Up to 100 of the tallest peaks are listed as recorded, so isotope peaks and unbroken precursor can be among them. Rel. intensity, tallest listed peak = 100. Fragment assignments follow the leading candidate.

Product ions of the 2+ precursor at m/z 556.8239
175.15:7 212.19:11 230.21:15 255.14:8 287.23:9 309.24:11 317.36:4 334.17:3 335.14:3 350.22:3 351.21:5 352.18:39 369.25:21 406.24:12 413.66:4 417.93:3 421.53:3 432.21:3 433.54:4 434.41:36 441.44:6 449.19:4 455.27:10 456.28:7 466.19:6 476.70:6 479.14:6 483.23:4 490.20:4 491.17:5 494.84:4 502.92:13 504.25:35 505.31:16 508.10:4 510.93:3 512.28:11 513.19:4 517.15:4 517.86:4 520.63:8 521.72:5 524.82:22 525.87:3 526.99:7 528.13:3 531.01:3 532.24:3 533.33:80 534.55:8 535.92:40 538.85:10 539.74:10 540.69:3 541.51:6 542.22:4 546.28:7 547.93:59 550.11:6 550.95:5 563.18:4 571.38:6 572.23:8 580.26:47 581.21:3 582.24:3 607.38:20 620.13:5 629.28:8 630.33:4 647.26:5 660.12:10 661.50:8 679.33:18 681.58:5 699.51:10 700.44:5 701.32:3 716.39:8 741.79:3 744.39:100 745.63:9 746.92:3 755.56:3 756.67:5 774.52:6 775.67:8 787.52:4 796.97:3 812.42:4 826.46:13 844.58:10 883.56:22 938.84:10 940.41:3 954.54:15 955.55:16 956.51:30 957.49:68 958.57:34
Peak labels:
y1 +R: 175.15
y3 +PP: 369.25
y4 +N: 483.23
y5 +P: 580.26
y6 +V: 679.33
y7 +F: 826.46
b1 +[TMT6plex]-G: 287.23
b2 +F: 434.41
b3 +V: 533.33
b5 +PN: 744.39
y2-NH3: 255.14
y3-H2O: 351.21
y3-NH3: 352.18
a2: 406.24
a5: 716.39
prec-H2O 2+: 547.93
y5 M+1: 581.21
Candidates:
1. [TMT6plex]-GFVPNPPR | 99%
Chemical formula: C49[13C]4H82N13[15N]O12
Explained intensity: 39%
From protein: Nicotinic receptor-associated protein 1 (PAPYR_5634, A0ABQ8ULT5)
Measured neutral mass: 1111.633 Da

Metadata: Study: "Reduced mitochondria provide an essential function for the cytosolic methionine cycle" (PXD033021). Organism of origin: Paratrimastix pyriformis. Sample details: material: cells; tmt channels: differential centrifugation subcellular fractions (LOPIT). Digestion was done with trypsin. Measured on Orbitrap Fusion (CID). Fragment tolerance: 0.5 m/z.